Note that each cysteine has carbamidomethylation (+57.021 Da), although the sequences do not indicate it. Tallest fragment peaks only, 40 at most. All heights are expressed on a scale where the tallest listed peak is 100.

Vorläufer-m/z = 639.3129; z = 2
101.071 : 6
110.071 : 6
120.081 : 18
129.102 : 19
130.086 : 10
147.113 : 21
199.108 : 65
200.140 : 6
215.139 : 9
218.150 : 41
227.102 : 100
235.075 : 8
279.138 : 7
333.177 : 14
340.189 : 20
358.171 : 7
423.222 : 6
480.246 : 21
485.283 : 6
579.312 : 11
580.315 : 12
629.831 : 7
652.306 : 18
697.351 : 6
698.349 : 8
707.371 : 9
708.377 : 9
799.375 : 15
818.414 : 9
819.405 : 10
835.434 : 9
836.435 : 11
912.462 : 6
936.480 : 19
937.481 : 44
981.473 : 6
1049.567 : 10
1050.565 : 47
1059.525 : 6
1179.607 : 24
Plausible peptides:
1) HSQDLAFLSM[+15.9949]L (probable, 85%)
Formula: C56H88N14O18S
Monoisotopic mass: 1276.6122 Da
Precursor mass error: -0.7 ppm
Bonds covered: 4 of 10
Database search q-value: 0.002
Protein match: Fatty acid synthase (FASN, P49327)
Location: 444-454
Measured neutral mass: 1276.611 Da
Termini: one end was not made by the enzyme
Order not shown by the fragments: H1-A6, M10-L11
Fragment annotation:
101.071 : 6 = imm(Q)
110.071 : 6 = imm(H)
120.081 : 18 = imm(F)
129.102 : 19 = ?
130.086 : 10 = ?
147.113 : 21 = ?
199.108 : 65 = ?
200.140 : 6 = ?
215.139 : 9 = y2-64
218.150 : 41 = ?
227.102 : 100 = ?
235.075 : 8 = ?
279.138 : 7 = y2
333.177 : 14 = ?
340.189 : 20 = ?
358.171 : 7 = ?
423.222 : 6 = ?
480.246 : 21 = ?
485.283 : 6 = ?
579.312 : 11 = ?
580.315 : 12 = ?
629.831 : 7 = ?
652.306 : 18 = b6
697.351 : 6 = ?
698.349 : 8 = ?
707.371 : 9 = ?
708.377 : 9 = ?
799.375 : 15 = b7
818.414 : 9 = ?
819.405 : 10 = ?
835.434 : 9 = ?
836.435 : 11 = ?
912.462 : 6 = b8
936.480 : 19 = ?
937.481 : 44 = ?
981.473 : 6 = b9-18
1049.567 : 10 = ?
1050.565 : 47 = ?
1059.525 : 6 = ?
1179.607 : 24 = ?

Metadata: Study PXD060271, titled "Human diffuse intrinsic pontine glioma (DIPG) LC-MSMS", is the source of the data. Species sampled: Homo sapiens. Sample details: material: cells; extract: anti-Flag immunoprecipitation. Protease: trypsin. Spectra were recorded on Q Exactive HF using HCD fragmentation.